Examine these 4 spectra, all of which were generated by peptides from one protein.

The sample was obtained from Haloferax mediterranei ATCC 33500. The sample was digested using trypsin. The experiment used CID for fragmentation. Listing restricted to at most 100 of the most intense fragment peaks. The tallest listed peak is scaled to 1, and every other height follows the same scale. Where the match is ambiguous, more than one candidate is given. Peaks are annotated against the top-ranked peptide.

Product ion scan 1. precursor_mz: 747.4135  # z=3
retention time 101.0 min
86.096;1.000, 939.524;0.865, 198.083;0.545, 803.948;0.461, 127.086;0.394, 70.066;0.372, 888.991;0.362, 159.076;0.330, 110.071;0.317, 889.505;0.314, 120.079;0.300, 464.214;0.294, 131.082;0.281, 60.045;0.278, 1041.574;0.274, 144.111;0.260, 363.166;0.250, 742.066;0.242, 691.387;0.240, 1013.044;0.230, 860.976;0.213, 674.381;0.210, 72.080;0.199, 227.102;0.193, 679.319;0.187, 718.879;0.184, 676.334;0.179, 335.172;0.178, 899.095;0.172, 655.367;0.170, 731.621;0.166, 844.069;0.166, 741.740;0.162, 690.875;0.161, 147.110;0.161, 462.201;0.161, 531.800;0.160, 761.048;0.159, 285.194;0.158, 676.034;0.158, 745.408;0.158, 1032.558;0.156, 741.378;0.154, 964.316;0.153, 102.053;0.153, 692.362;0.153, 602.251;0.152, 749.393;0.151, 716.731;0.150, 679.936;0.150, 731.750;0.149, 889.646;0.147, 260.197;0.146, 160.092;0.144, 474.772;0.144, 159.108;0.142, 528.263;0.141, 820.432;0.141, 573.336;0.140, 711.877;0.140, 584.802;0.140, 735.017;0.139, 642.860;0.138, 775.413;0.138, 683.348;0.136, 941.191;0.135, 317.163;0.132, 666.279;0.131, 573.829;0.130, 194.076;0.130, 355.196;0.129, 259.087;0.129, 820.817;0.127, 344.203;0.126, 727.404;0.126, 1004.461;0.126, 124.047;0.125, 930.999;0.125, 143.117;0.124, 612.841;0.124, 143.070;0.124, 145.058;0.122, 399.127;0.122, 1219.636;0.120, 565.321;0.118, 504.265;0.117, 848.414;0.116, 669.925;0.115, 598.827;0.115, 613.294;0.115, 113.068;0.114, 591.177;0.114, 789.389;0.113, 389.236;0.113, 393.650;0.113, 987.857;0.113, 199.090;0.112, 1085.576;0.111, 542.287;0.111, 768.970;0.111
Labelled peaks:
immonium S	60.045
immonium V	72.080
immonium L/I	86.096
immonium E	102.053
immonium H	110.071
immonium F	120.079
a2	131.082
y1	147.110
b2	159.076
y2	260.197
a4	335.172
b4	363.166
y3	389.236
b5	464.214
y4	504.265
b11^2+	528.263
b12^2+	584.802
y6	674.381
b14-NH3^2+	683.348
y13^2+	718.879
y7-H2O	727.404
parent-NH3^3+	741.740
y7	745.408
b16-NH3^2+	775.413
y15^2+	803.948
y17^2+	888.991
y18-NH3^2+	930.999
y18^2+	939.524
y19^2+	1013.044
y20-H2O^2+	1032.558
y20^2+	1041.574
Best candidate: ASGFTGIAVNHLDVLAGLDEIK
Probability correct: 0.90

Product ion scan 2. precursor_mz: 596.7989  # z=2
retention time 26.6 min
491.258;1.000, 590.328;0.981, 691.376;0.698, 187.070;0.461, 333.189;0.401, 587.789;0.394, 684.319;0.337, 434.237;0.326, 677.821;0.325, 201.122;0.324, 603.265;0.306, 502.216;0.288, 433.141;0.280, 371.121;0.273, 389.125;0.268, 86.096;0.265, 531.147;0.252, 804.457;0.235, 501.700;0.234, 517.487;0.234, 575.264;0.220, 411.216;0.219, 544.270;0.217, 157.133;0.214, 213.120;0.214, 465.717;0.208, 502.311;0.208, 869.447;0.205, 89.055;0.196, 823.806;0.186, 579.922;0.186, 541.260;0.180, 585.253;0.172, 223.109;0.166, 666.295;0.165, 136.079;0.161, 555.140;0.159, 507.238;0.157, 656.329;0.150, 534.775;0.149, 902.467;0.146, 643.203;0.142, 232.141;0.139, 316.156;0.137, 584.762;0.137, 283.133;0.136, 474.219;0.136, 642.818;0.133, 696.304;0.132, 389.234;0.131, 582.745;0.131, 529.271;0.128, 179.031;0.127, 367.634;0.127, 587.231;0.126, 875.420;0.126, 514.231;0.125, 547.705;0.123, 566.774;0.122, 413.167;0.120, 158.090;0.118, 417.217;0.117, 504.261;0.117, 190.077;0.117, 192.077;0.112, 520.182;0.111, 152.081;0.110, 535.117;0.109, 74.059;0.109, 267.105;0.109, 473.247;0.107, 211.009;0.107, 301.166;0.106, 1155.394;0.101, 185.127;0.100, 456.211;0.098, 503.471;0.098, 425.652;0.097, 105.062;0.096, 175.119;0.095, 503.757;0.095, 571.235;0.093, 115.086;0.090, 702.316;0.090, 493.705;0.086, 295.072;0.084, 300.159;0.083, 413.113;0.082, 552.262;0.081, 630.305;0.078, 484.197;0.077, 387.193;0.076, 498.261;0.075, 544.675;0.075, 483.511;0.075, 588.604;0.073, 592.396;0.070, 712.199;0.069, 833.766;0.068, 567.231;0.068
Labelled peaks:
immonium T	74.059
immonium L/I	86.096
y1-NH3	158.090
y1	175.119
b2	187.070
int(TV)	201.122
y2	232.141
y3	333.189
b4-H2O	371.121
y4	434.237
y5-H2O	473.247
a5	474.219
y5	491.258
b5	502.216
b6-H2O	585.253
parent-H2O^2+	587.789
y6	590.328
b6	603.265
b7-H2O	684.319
y7	691.376
y8	804.457
y9-NH3	902.467
Best candidate: ADSDLTVGTTGR
Probability correct: 0.99

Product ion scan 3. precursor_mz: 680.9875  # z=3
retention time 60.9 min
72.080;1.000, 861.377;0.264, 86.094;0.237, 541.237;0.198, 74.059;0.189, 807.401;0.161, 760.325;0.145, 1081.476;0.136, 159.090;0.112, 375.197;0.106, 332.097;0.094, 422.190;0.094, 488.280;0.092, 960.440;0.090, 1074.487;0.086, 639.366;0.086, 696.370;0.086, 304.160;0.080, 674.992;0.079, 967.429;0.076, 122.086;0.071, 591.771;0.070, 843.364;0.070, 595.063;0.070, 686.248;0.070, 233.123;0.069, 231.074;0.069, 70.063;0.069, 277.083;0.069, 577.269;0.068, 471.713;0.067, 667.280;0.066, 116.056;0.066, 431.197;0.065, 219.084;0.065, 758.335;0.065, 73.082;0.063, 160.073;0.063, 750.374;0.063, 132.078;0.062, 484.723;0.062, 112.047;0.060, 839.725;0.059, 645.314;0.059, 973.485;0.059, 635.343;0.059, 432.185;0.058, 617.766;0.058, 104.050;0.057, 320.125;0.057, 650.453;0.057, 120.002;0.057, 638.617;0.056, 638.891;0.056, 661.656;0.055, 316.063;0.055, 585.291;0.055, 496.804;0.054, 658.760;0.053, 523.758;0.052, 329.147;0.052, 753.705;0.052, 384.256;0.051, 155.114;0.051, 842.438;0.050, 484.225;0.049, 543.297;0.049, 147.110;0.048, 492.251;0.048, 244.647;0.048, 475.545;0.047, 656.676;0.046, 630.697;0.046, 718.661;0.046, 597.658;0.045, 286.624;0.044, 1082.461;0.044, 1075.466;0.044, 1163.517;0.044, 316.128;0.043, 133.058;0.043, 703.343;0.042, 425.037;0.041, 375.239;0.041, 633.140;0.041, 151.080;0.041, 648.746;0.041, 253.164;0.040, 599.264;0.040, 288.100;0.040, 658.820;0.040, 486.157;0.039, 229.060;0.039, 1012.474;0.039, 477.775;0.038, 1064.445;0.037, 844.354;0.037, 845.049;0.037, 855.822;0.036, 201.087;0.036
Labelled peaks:
immonium V	72.080
immonium V iso1	73.082
immonium T	74.059
immonium L/I	86.094
immonium M	104.050
int(AE)	201.087
y4^2+	244.647
b2-NH3	253.164
y2	304.160
int(GDF)	320.125
y3	375.197
b7-H2O^2+	422.190
b7^2+	431.197
b8-H2O^2+	471.713
y8^2+	484.225
y4	488.280
y9^2+	541.237
b10^2+	617.766
y5	635.343
y6	750.374
b6	760.325
y7	807.401
b7-H2O	843.364
b7-NH3	844.354
b7	861.377
b8	960.440
y8	967.429
y9-NH3	1064.445
b9	1074.487
y9	1081.476
y10-NH3	1163.517
Best candidate: LREDDMTVNC(cam)GDFLAER
Probability correct: 0.90

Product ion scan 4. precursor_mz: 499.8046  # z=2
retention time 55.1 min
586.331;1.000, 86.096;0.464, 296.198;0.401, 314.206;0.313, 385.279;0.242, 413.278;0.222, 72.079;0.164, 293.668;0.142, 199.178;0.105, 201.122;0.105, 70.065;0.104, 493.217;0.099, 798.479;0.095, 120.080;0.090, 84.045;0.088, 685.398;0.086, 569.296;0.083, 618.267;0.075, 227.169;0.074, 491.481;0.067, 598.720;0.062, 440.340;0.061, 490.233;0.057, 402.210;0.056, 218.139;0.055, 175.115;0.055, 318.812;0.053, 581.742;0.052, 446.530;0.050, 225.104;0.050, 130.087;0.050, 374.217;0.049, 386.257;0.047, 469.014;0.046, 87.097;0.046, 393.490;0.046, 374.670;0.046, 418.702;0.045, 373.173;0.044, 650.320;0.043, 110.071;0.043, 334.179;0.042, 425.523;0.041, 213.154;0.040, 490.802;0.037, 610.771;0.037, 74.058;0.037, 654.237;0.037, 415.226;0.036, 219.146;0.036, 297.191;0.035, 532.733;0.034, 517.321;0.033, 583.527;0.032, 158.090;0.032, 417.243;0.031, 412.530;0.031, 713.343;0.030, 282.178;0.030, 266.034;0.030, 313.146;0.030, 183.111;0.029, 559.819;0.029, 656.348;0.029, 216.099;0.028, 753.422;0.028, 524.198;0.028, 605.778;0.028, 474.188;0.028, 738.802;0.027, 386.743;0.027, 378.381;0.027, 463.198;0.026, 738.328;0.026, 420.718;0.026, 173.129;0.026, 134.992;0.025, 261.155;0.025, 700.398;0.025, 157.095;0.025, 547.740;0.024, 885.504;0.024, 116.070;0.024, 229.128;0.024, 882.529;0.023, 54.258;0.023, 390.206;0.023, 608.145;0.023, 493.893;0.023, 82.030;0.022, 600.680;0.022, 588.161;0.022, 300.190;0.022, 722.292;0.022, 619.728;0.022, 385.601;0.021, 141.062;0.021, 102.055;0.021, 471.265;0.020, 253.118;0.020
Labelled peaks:
immonium P	70.065
immonium V	72.079
immonium L/I	86.096
y1-NH3	158.090
a2	173.129
y1	175.115
b2-H2O	183.111
b2	201.122
int(SGA)	216.099
int(SLV-H2O)	282.178
y6^2+	293.668
b3-H2O	296.198
int(SLV)	300.190
b3	314.206
a4	385.279
b4	413.278
y5-H2O	471.265
parent-H2O^2+	490.802
y6-NH3	569.296
y6	586.331
y7	685.398
y8	798.479
y9	885.504
Best candidate: LSLVPSGAVR
Probability correct: 0.99

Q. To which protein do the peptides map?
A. Adenylosuccinate synthetase (purA, I3R3P6).

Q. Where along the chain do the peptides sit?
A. LSLVPSGAVR (51-60), ADSDLTVGTTGR (118-129), LREDDMTVNCGDFLAER (198-214), ASGFTGIAVNHLDVLAGLDEIK (331-352).

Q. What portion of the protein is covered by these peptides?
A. They account for 61 of the protein's 443 residues (14%).